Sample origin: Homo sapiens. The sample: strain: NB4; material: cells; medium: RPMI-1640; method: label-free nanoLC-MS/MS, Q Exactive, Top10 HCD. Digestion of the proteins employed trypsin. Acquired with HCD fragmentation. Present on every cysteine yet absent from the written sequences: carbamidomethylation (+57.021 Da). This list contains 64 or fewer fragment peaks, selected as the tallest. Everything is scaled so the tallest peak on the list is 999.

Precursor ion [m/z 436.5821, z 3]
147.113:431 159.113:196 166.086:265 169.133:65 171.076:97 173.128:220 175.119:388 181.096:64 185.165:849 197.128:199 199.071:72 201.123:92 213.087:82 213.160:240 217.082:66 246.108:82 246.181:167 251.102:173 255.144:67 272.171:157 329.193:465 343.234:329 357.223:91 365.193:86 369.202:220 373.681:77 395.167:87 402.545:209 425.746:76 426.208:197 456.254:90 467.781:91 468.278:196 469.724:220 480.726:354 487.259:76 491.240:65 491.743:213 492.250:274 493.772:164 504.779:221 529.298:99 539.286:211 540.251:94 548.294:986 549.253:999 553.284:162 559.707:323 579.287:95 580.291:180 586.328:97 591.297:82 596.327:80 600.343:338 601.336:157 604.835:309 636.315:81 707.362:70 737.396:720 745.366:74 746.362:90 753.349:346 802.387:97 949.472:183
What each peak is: y1 +K 147.113, y2 +V 246.181, y3 +P 343.234, y5 +GQ(+0.98) 529.298, y7 +HA 737.396, y7^2+ 369.202, y8^2+ +I 425.746, y10^2+ +GT 504.779, y11^2+ +S 548.294, y12^2+ +L 604.835, b2 +VL 213.160, y11-H2O^2+ 539.286, y12-NH3^2+ 596.327, a2 185.165, internal-SGT 246.108, internal-HAGQ(+0.98) 395.167
Likeliest peptide: VLSGTIHAGQ(+0.98)PVK (prob. 99%)
Mods: deamidation on Q10
Mass error: -0.0 ppm
Backbone bonds with an ion: 9 of 12
Protein's organism: Homo sapiens
Precursor neutral mass: 1306.724 Da
Order not fixed by the main ion series: G4-T5, H7-A8, G9-Q10